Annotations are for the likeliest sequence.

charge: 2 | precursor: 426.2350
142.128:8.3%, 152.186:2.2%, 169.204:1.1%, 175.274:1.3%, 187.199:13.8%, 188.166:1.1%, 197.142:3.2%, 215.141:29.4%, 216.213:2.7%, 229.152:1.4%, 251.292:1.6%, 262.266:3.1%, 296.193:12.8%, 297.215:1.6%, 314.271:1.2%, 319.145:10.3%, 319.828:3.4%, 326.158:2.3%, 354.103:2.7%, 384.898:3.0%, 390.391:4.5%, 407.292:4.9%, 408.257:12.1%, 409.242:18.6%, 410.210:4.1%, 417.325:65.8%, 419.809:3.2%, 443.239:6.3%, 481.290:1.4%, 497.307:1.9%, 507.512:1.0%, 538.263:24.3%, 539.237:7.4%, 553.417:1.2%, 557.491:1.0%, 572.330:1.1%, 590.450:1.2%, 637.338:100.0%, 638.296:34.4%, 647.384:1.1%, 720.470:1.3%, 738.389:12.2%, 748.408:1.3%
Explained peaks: 538.263 [y4], 637.338 [y5], 738.389 [y6], 215.141 [b2], 296.193 [b3-H2O], 572.330 [b5-H2O]
Proposed sequence: ITVEFSR, fairly confident
Formula: C38H62N10O12; Monoisotopic mass: 850.4549 Da; Error: +0.7 ppm; Intensity explained: 43%; Bond coverage: 3 of 6; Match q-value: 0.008; Observed mass: 850.455 Da; Stretches of unproven order: E4-R7

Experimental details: In terms of species, the sample is from Arabidopsis thaliana. Enzyme: trypsin. Recorded on LTQ Orbitrap Velos. Peaks come from MaxQuant's processed lists, in which most multiply charged fragments are given as 1+.